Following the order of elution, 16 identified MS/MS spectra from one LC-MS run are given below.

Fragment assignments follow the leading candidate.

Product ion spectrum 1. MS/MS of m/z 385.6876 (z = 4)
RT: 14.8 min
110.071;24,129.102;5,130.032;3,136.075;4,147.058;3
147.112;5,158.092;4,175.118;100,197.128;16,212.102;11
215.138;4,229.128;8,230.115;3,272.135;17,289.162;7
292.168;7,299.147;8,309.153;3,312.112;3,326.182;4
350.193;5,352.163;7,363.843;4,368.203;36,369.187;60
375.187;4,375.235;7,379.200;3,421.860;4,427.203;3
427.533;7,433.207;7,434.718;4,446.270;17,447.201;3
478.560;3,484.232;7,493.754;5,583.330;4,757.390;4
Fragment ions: immonium H at 110.071, y(1)-NH3 at 158.092, y(1) at 175.118, internal TQ-H2O at 212.102, a(2) at 215.138, internal TQ at 230.115, y(5)^2+ at 292.168, internal C[+71.0371]H at 312.112, y(10)^3+ at 375.187, y(3) at 375.235, y(7)^2+ at 379.200, y(11)^3+ at 433.207, y(8)-NH3^2+ at 434.718, y(4) at 446.270, y(9)^2+ at 493.754, y(5) at 583.330, y(7) at 757.390
Call: ELC[+71.0371]HTQSSHASLR (confidence 90%)

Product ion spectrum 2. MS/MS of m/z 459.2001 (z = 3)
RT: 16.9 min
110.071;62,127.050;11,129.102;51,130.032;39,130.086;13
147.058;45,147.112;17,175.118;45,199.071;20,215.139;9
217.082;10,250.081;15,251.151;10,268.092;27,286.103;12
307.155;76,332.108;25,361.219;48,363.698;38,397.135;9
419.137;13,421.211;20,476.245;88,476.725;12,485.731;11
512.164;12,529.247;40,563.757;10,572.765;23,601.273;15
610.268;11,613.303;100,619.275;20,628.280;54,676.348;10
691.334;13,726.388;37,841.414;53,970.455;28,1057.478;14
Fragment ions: immonium H at 110.071, a(1) at 147.058, y(1) at 175.118, internal SE-H2O at 199.071, internal SE at 217.082, internal LH at 251.151, y(5)^2+ at 307.155, internal SED at 332.108, y(3) at 361.219, y(6)^2+ at 363.698, internal SSED at 419.137, y(7)^2+ at 421.211, y(4) at 476.245, y(8)-H2O^2+ at 476.725, y(8)^2+ at 485.731, y(9)^2+ at 529.247, y(10)-H2O^2+ at 563.757, y(10)^2+ at 572.765, y(11)^2+ at 601.273, y(5) at 613.303, y(6) at 726.388, y(7) at 841.414, y(8) at 970.455, y(9) at 1057.478
Call: C[+71.0371]GSSEDLHDSVR (confidence 90%)

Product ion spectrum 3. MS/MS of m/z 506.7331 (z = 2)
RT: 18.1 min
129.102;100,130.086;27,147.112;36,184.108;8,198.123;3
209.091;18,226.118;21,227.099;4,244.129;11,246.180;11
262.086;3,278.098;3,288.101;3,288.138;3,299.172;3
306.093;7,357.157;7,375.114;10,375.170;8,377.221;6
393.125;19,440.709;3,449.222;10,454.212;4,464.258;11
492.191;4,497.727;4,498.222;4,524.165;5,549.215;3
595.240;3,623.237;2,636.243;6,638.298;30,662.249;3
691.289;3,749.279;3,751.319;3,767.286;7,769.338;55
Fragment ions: y(1)-H2O at 129.102, y(1)-NH3 at 130.086, y(1) at 147.112, b(2)-H2O at 226.118, b(2)-NH3 at 227.099, b(2) at 244.129, y(2) at 246.180, internal C[+71.0371]S at 262.086, internal MC[+71.0371]-CO at 278.098, internal MC[+71.0371] at 306.093, b(3)-H2O at 357.157, internal MC[+71.0371]S-H2O at 375.114, b(3) at 375.170, y(3) at 377.221, internal MC[+71.0371]S at 393.125, y(7)-NH3^2+ at 440.709, y(7)^2+ at 449.222, internal C[+71.0371]SMV at 492.191, precursor-H2O^2+ at 497.727, precursor-NH3^2+ at 498.222, internal MC[+71.0371]SM at 524.165, b(4) at 549.215, b(5) at 636.243, y(5) at 638.298, b(6)-H2O at 749.279, b(6) at 767.286, y(6) at 769.338
Call: DKMC[+71.0371]SMVK (confidence 90%)

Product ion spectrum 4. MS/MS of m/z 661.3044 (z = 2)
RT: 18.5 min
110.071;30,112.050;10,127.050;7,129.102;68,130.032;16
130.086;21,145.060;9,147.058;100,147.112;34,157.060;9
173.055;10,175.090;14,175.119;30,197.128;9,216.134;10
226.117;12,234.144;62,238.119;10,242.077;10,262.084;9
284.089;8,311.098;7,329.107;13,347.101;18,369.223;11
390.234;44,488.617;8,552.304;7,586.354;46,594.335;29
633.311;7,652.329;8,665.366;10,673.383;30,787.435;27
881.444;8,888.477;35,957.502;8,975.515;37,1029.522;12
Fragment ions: y(1)-H2O at 129.102, y(1)-NH3 at 130.086, a(2) at 145.060, y(1) at 147.112, b(2) at 173.055, internal PV at 197.128, y(2)-H2O at 216.134, y(2) at 234.144, internal C[+71.0371]S at 262.084, b(3) at 347.101, y(4) at 390.234, y(6) at 586.354, y(7) at 673.383, y(8) at 787.435, y(9) at 888.477, y(10)-H2O at 957.502, y(10) at 975.515
Call: GDC[+71.0371]STNSPVGVSK (confidence 90%)

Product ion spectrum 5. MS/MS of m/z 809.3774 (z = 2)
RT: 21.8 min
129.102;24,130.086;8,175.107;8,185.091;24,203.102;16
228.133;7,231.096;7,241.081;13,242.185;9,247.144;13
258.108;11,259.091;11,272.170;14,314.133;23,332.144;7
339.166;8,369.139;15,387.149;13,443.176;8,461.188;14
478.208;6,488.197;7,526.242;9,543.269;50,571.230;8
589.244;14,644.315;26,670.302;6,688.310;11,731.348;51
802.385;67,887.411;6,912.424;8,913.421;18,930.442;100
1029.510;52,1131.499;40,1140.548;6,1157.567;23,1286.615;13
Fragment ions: a(2) at 175.107, b(2)-H2O at 185.091, b(2) at 203.102, internal QV at 228.133, internal TE at 231.096, internal EE-H2O at 241.081, internal EQ at 258.108, internal EE at 259.091, y(2) at 272.170, b(3)-H2O at 314.133, b(3) at 332.144, internal EEQ-H2O at 369.139, internal EEQ at 387.149, b(4)-H2O at 443.176, b(4) at 461.188, internal TEEQ at 488.197, y(4)-NH3 at 526.242, y(4) at 543.269, b(5)-H2O at 571.230, b(5) at 589.244, y(5) at 644.315, b(6)-H2O at 670.302, b(6) at 688.310, y(6) at 731.348, y(7) at 802.385, b(8) at 887.411, y(8)-H2O at 912.424, y(8)-NH3 at 913.421, y(8) at 930.442, y(9) at 1029.510, y(10)-NH3 at 1140.548, y(10) at 1157.567, y(11) at 1286.615
Call: TTEEQVQASTPC[+71.0371]PR (confidence 90%)

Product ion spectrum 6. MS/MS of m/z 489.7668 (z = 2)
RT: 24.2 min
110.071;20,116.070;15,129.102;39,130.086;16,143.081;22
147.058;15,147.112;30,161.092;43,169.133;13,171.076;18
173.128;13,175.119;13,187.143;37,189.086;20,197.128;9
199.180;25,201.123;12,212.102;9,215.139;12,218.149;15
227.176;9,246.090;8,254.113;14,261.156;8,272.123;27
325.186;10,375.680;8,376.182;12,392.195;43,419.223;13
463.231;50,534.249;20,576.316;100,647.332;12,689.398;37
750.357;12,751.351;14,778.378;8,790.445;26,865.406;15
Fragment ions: y(1)-H2O at 129.102, y(1)-NH3 at 130.086, y(1) at 147.112, a(2) at 161.092, b(2)-H2O at 171.076, internal TI-CO at 187.143, b(2) at 189.086, internal TI-H2O at 197.128, internal IL-CO at 199.180, y(2)-NH3 at 201.123, internal TI at 215.139, y(2) at 218.149, internal IL at 227.176, internal AC[+71.0371] at 246.090, b(3)-H2O at 272.123, y(3) at 392.195, y(4) at 463.231, y(5) at 576.316, y(6) at 689.398, y(7) at 790.445
Call: TSTILAC[+71.0371]AK (confidence 90%)

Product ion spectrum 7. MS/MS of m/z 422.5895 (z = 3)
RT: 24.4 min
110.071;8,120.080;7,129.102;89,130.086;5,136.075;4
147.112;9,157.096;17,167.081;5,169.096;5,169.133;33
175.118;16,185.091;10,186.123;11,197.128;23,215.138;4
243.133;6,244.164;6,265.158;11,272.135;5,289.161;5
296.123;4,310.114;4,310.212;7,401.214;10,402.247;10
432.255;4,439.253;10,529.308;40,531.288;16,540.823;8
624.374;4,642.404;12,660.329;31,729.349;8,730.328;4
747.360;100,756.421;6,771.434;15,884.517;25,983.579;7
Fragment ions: y(1)-H2O at 129.102, y(1)-NH3 at 130.086, y(1) at 147.112, b(2)-NH3 at 169.096, b(2) at 186.123, y(4)^2+ at 265.158, internal PVL at 310.212, y(3) at 432.255, internal PVLE at 439.253, y(4) at 529.308, y(9)^2+ at 540.823, b(6) at 624.374, y(6) at 771.434, y(7) at 884.517, y(8) at 983.579
Call: GKPVLELPERK (confidence 99%)

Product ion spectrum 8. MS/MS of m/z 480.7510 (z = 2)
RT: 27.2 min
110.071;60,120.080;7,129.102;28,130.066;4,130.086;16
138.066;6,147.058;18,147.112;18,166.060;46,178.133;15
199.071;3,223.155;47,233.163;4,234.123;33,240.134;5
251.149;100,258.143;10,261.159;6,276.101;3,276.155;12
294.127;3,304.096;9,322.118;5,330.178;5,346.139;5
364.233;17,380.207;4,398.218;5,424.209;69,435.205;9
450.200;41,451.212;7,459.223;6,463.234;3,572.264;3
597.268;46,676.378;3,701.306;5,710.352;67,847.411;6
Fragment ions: immonium H at 110.071, immonium F at 120.080, y(1)-H2O at 129.102, y(1)-NH3 at 130.086, y(1) at 147.112, a(2) at 223.155, internal LF-CO at 233.163, b(2) at 251.149, y(2)-H2O at 258.143, internal LF at 261.159, internal C[+71.0371]E-CO at 276.101, y(2) at 276.155, internal FC[+71.0371]-CO at 294.127, internal C[+71.0371]E at 304.096, internal FC[+71.0371] at 322.118, b(3) at 364.233, internal HLF at 398.218, y(6)^2+ at 424.209, internal LFC[+71.0371] at 435.205, y(3) at 450.200, internal HLFC[+71.0371] at 572.264, y(4) at 597.268, y(5) at 710.352, y(6) at 847.411
Call: LHLFC[+71.0371]EK (confidence 90%)

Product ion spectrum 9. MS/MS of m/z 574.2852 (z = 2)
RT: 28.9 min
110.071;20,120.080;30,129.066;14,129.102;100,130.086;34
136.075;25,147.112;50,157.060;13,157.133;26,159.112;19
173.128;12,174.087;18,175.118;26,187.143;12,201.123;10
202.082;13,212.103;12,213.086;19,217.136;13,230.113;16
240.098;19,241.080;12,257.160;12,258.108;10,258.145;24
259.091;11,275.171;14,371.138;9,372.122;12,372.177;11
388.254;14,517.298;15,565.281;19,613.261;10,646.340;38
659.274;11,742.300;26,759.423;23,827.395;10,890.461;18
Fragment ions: y(1)-H2O at 129.102, y(1)-NH3 at 130.086, y(1) at 147.112, a(2) at 230.113, b(2)-H2O at 240.098, b(2)-NH3 at 241.080, y(2)-H2O at 257.160, b(2) at 258.108, y(2)-NH3 at 258.145, internal EE at 259.091, y(2) at 275.171, b(3)-H2O at 371.138, b(3)-NH3 at 372.122, internal IEE at 372.177, y(3) at 388.254, y(4) at 517.298, precursor-H2O^2+ at 565.281, b(5)-H2O at 613.261, y(5) at 646.340, b(6)-H2O at 742.300, y(6) at 759.423, y(7) at 890.461
Call: QEMIEELQK (confidence 99%)

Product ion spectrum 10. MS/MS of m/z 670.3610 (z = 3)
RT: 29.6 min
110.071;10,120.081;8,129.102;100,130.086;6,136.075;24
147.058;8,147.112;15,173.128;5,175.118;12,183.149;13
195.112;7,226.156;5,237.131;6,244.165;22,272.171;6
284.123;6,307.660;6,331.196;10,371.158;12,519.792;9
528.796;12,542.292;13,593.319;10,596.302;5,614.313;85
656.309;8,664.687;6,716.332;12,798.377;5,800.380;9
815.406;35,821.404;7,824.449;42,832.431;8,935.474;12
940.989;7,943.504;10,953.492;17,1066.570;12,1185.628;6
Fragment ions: y(1)-H2O at 129.102, y(1)-NH3 at 130.086, y(1) at 147.112, y(2)-H2O at 226.156, y(2) at 244.165, internal PGE at 284.123, y(6)^2+ at 307.660, y(3) at 331.196, internal PGES at 371.158, b(9)-H2O^2+ at 519.792, b(9)^2+ at 528.796, b(5) at 542.292, b(10)^2+ at 593.319, y(6)-H2O at 596.302, y(6) at 614.313, precursor-NH3^3+ at 664.687, b(6) at 716.332, b(7)-NH3 at 798.377, b(7) at 815.406, y(8) at 824.449, y(9)-H2O at 935.474, y(17)^2+ at 940.989, b(8) at 943.504, y(9) at 953.492, y(10) at 1066.570, b(10) at 1185.628
Call: KGQEVC[+71.0371]VKIEPIPGESPK (confidence 90%)

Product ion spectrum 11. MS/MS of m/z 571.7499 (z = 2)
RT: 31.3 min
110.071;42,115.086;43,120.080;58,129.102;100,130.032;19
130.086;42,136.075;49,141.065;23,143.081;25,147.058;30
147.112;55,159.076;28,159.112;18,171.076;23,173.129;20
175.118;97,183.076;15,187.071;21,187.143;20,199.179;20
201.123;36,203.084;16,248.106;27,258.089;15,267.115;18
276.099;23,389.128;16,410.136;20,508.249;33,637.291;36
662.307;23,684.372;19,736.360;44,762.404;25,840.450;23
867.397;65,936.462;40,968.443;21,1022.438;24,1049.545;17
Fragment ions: immonium F at 120.080, a(1) at 147.058, y(1) at 175.118, a(2) at 248.106, b(2)-H2O at 258.089, b(2) at 276.099, b(3)-H2O at 389.128, y(4) at 508.249, y(5) at 637.291, y(6) at 736.360, y(7) at 867.397, y(8) at 968.443
Call: C[+71.0371]TMVEAFDR (confidence 90%)

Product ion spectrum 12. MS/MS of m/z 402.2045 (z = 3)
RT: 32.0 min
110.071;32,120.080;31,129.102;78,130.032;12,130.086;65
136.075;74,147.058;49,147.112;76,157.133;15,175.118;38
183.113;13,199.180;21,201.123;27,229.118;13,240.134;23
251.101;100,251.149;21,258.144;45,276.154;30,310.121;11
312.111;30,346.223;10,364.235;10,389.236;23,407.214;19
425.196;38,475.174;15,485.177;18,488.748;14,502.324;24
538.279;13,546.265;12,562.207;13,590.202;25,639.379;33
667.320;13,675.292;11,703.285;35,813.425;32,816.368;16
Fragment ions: immonium H at 110.071, y(1)-H2O at 129.102, y(1)-NH3 at 130.086, immonium Y at 136.075, y(1) at 147.112, a(2) at 201.123, b(2) at 229.118, internal HL at 251.149, y(2)-H2O at 258.144, y(2) at 276.154, internal C[+71.0371]H at 312.111, internal HLI at 364.235, y(3) at 389.236, y(6)^2+ at 407.214, internal C[+71.0371]HL at 425.196, internal YC[+71.0371]H at 475.174, y(7)^2+ at 488.748, y(4) at 502.324, internal C[+71.0371]HLI at 538.279, y(8)^2+ at 546.265, internal DYC[+71.0371]H at 590.202, y(5) at 639.379, a(5) at 675.292, b(5) at 703.285, y(6) at 813.425, b(6) at 816.368
Call: IDYC[+71.0371]HLIEK (confidence 90%)

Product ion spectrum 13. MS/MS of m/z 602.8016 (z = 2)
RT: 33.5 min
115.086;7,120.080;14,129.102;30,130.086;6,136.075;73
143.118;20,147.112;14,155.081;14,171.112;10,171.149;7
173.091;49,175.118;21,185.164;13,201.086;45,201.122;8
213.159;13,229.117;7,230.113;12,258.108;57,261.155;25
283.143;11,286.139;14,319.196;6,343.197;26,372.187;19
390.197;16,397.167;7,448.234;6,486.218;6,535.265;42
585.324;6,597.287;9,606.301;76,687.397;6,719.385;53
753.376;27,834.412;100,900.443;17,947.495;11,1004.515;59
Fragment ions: internal GL-CO at 143.118, internal GL at 171.112, a(2) at 173.091, y(1) at 175.118, b(2) at 201.086, internal LD-CO at 201.122, internal LD at 229.117, a(3) at 230.113, b(3) at 258.108, internal GLD at 286.139, y(3) at 448.234, b(5) at 486.218, y(4) at 535.265, y(5) at 606.301, y(6) at 719.385, y(7) at 834.412, y(8) at 947.495, y(9) at 1004.515
Call: AEGLDLASC[+71.0371]VR (confidence 90%)

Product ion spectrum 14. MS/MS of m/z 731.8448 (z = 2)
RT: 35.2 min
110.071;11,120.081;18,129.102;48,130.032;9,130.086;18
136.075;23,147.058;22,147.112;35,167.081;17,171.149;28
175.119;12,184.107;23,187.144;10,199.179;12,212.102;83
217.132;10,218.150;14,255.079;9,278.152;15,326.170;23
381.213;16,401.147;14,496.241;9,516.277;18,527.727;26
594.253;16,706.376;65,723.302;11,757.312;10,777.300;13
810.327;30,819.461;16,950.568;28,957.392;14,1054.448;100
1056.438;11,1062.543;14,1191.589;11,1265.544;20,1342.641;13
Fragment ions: y(1)-H2O at 129.102, y(1)-NH3 at 130.086, immonium Y at 136.075, a(1) at 147.058, y(1) at 147.112, y(2) at 218.150, internal PLD at 326.170, y(3) at 381.213, b(3) at 401.147, y(4) at 496.241, y(6) at 706.376, b(6) at 757.312, y(7) at 819.461, y(9) at 1062.543, y(10) at 1191.589
Call: C[+71.0371]PEDQLPLDYAK (confidence 90%)

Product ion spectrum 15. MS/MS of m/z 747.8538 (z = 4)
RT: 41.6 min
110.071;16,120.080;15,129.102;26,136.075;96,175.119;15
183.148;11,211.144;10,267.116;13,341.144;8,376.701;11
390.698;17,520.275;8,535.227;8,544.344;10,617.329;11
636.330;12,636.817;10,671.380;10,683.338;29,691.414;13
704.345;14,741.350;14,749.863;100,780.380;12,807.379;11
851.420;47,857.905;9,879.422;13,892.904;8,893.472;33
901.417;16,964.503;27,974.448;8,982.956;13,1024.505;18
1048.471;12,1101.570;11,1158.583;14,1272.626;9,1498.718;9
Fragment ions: immonium H at 110.071, immonium F at 120.080, immonium Y at 136.075, y(1) at 175.119, internal PI-CO at 183.148, internal PI at 211.144, internal PEN at 341.144, b(6)^2+ at 390.698, b(4) at 520.275, internal PENGH at 535.227, y(10)^2+ at 636.817, b(5) at 683.338, y(5) at 704.345, y(12)-NH3^2+ at 741.350, y(12)^2+ at 749.863, y(13)^2+ at 807.379, y(6) at 851.420, y(14)^2+ at 857.905, y(15)-NH3^2+ at 892.904, b(7) at 893.472, y(15)^2+ at 901.417, y(7) at 964.503, y(16)-NH3^2+ at 974.448, y(16)^2+ at 982.956, b(8) at 1024.505, y(17)^2+ at 1048.471, y(8) at 1101.570, y(9) at 1158.583, y(10) at 1272.626, y(12) at 1498.718
Call: YKVEYPIMYSTDPENGHIFNC[+71.0371]IQR (confidence 90%)

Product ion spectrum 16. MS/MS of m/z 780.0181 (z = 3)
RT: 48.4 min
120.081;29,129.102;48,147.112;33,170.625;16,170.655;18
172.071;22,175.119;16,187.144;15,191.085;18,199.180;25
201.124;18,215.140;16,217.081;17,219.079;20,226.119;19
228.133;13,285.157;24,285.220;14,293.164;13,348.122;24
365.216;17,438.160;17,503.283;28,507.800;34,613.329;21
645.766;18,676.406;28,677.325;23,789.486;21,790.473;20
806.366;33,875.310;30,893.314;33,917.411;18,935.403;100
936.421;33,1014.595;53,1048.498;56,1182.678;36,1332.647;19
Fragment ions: y(1)-H2O at 129.102, y(1) at 147.112, internal GN at 172.071, internal TI-CO at 187.144, a(2) at 191.085, internal TI at 215.140, b(2) at 219.079, internal NL at 228.133, internal IGN at 285.157, b(3) at 348.122, y(5) at 503.283, y(6) at 677.325, y(7) at 806.366, b(8)-H2O at 875.310, b(8) at 893.314, y(8)-H2O at 917.411, y(8) at 935.403, y(9) at 1048.498, y(12) at 1332.647
Call: M[+15.9949]AEDEAETIGNLIEEC[+71.0371]GGLEK (confidence 90%)

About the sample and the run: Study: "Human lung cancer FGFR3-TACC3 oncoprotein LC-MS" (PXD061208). Sample origin: Homo sapiens. RIPA lysis, anti-FLAG M2 bead immunoprecipitation, FASP trypsin digestion; nanoLC (C18, 60 min gradient) on Orbitrap Exploris 480 with FAIMS (-40/-60 V), DDA HCD, label-free. Protease used: trypsin. Which instrument and fragmentation? Orbitrap Exploris 480 and HCD.